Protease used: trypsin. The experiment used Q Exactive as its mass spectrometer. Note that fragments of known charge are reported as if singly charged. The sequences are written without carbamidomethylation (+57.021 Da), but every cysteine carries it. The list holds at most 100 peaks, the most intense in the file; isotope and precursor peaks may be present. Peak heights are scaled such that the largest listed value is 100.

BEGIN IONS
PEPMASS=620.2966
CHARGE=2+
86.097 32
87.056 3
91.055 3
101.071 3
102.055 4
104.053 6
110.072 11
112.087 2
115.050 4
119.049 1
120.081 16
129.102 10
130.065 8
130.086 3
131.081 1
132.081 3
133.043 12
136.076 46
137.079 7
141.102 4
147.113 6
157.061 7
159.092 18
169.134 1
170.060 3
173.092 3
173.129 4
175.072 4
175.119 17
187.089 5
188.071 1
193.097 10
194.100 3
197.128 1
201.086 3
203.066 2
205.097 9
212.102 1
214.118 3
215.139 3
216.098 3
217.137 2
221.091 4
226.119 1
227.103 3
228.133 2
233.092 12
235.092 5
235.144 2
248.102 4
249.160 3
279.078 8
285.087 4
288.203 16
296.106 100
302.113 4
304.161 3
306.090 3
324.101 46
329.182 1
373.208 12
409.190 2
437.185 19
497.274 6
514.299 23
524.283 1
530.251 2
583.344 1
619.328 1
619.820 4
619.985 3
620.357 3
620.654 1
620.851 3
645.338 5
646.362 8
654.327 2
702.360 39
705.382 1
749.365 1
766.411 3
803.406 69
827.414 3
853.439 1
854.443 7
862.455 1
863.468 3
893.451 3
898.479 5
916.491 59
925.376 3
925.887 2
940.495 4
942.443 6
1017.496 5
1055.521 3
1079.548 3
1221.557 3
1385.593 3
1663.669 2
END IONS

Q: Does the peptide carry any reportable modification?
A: No, none.

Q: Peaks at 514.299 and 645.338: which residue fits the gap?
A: The interval measures 131.039 and matches methionine (M), residue mass 131.040.

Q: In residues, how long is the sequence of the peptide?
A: Number of residues: 10.

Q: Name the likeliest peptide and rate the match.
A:
1. CYLTGMPELR [0.99]

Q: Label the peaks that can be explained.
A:
  175.12 y1
  288.20 y2
  514.30 y4
  645.34 y5
  702.36 y6
  803.41 y7
  916.49 y8
  1079.55 y9
  324.10 b2
  437.19 b3
  497.27 y4-NH3
  898.48 y8-H2O
  306.09 b2-H2O
  133.04 a1
  296.11 a2
  409.19 a3
  197.13 int LT-H2O
  215.14 int LT
  227.10 int PE
  86.10 imm. L/I
  102.06 imm. E
  104.05 imm. M
  112.09 imm. R-NH3
  136.08 imm. Y
  137.08 imm. Y+i

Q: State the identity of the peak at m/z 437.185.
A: You are looking at b3 at m/z 437.185, which corresponds to the first 3 residues (CYL), charge 1+.

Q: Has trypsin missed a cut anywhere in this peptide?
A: Zero.